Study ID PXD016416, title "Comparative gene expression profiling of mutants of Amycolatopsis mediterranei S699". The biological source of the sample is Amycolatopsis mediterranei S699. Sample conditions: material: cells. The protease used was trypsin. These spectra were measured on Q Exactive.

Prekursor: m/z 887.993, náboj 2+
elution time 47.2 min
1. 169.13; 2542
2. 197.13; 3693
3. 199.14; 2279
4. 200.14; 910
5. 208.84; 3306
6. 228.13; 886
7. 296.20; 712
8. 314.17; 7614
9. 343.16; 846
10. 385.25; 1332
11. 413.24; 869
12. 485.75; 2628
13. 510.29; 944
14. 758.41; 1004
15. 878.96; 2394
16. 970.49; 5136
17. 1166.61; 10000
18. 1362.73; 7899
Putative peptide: VVDVPVPVPDDGQALVR
Match confidence: very likely, 90%
Mods: none
Theoretical neutral mass: 1773.9625 Da
Explained intensity: 84%
Backbone bonds with an ion: 7 of 16
Organism: Amycolatopsis mediterranei
Explained peaks: 169.13 int VP-CO; 197.13 int VP; 199.14 b2; 314.17 b3; 385.25 a4; 413.24 b4; 485.75 y9^2; 510.29 b5; 758.41 y7; 970.49 y9; 1166.61 y11; 1362.73 y13